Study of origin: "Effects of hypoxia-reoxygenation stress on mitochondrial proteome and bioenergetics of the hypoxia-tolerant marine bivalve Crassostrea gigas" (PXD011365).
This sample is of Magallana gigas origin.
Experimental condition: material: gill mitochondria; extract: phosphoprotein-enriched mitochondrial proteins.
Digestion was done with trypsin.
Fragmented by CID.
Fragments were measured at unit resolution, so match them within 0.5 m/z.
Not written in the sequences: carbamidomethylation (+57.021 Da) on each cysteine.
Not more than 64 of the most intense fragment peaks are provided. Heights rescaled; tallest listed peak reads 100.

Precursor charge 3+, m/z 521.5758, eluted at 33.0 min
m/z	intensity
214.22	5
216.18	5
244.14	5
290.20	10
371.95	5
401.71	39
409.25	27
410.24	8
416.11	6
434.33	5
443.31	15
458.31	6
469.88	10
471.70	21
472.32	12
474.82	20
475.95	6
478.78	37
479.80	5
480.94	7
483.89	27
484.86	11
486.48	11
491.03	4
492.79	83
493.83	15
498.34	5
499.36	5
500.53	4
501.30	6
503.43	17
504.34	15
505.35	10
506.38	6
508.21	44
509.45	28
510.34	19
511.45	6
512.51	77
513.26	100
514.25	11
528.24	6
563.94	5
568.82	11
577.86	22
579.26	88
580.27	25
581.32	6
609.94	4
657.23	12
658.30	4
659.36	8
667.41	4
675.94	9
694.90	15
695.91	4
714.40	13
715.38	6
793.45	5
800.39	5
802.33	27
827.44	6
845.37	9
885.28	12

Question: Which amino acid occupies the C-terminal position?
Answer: The residue is arginine (R).

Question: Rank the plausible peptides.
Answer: {"SSGTHDGQDVAVYAR": "very strong, 99%"}

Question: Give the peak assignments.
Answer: y5(2+) at 290.20; y3 at 409.25; y3 iso1 at 410.24; b9(2+) at 443.31; b10-H2O(2+) at 483.89; b10(2+) or y14(3+) at 492.79; y4 at 508.21; b11(2+) at 528.24; b12-H2O(2+) at 568.82; b12(2+) at 577.86; y5 at 579.26; y5 iso1 at 580.27; b13(2+) at 659.36; y13(2+) or b14(2+) at 694.90; y7 at 793.45; b9 at 885.28

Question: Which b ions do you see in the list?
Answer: b9, b11, b12 and b13.

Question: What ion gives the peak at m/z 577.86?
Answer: The peak at m/z 577.86 is b12(2+): the first 12 residues (SSGTHDGQDVAV), charge 2+.

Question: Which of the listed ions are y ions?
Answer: y3, y4, y5 and y7.

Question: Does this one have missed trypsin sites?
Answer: Missed sites: 0.